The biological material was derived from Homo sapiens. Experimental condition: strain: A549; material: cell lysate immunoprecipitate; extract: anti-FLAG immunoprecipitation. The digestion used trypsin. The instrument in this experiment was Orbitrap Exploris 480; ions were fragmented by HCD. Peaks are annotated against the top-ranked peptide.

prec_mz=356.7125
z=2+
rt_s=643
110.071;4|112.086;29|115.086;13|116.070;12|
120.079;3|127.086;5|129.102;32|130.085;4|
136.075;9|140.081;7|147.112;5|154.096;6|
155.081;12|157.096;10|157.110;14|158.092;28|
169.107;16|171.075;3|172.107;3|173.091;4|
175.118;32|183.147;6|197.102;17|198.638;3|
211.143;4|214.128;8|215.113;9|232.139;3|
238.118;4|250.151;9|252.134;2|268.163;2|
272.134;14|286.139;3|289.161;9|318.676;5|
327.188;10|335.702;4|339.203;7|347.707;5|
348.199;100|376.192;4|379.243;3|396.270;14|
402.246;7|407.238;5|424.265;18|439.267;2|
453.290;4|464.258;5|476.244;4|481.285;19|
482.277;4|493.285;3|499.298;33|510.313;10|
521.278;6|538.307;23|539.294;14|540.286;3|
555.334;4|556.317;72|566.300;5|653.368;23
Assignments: 175.118 (y1); 232.139 (y2); 289.161 (y3); 402.246 (y4); 499.298 (y5); 250.151 (y5(2+)); 556.317 (y6); 214.128 (b2); 424.265 (b4); 481.285 (b5); 538.307 (b6); 158.092 (y1-NH3); 215.113 (y2-NH3); 272.134 (y3-NH3); 539.294 (y6-NH3); 197.102 (b2-NH3); 407.238 (b4-NH3); 464.258 (b5-NH3); 521.278 (b6-NH3); 396.270 (a4); 453.290 (a5); 510.313 (a6); 347.707 (parent-H2O(2+)); 348.199 (parent-NH3(2+)); 127.086 (int GP-CO); 155.081 (int GP); 183.147 (int PL-CO); 211.143 (int PL); 268.163 (int GPL); 112.086 (imm R-NH3)
What it could be:
#1 RGPLGGR | 0.99
Formula: C29H53N13O8
Error: -5.0 ppm
Intensity explained: 68%
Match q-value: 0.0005
Source protein: Hepatoma-derived growth factor-related protein 2 (HDGFL2, Q7Z4V5)
Position in protein: 217-223
Species: Homo sapiens
Precursor neutral mass: 711.410 Da